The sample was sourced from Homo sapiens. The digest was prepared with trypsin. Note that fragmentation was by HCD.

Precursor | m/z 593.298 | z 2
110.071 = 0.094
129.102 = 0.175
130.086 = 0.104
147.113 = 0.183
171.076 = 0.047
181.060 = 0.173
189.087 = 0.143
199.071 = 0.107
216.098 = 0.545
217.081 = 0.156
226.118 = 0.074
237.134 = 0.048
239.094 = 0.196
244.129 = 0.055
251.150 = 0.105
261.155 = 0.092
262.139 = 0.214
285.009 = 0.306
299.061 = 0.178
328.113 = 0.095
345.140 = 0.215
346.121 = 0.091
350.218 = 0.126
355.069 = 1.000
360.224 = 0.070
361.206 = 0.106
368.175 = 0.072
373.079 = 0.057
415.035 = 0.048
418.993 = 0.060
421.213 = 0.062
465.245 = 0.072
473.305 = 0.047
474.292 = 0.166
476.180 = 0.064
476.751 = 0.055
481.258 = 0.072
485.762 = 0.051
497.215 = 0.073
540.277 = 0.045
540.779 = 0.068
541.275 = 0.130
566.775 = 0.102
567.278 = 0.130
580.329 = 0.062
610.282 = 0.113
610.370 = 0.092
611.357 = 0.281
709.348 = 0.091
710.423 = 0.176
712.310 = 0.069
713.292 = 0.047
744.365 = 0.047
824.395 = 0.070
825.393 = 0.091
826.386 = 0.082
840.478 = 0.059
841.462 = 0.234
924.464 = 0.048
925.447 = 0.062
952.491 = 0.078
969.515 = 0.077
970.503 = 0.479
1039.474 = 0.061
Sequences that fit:
1. SQEMVHLVN[Deamidated]K - almost certain, 99%
Modified residues: deamidation on N9; Molecular formula: C50H84N14O17S; From protein: CD44 antigen (CD44, P16070); Location: 706-715; Precursor neutral mass: 1184.581 Da; Residues the ladder does not order: S1-Q2
Annotation:
mz,ion
216.10,b2
970.50,y8
611.36,y5
841.46,y7
345.14,b3
262.14,y2
147.11,y1
710.42,y6
129.10,y1-H2O
474.29,y4
541.28,y9-NH3 2+
350.22,internal VHL
199.07,b2-NH3
361.21,y3
251.15,internal HL
130.09,y1-NH3
328.11,b3-NH3
110.07,imm H
825.39,b7
952.49,y8-H2O
497.22,internal EMVH
368.18,internal MVH
465.25,internal HLVN[Deamidated]
481.26,internal MVHL
712.31,b6
540.78,y9-H2O 2+
476.18,b4
1039.47,b9
244.13,y2-H2O
476.75,y8-H2O 2+
485.76,y8 2+
237.13,internal VH
924.46,b8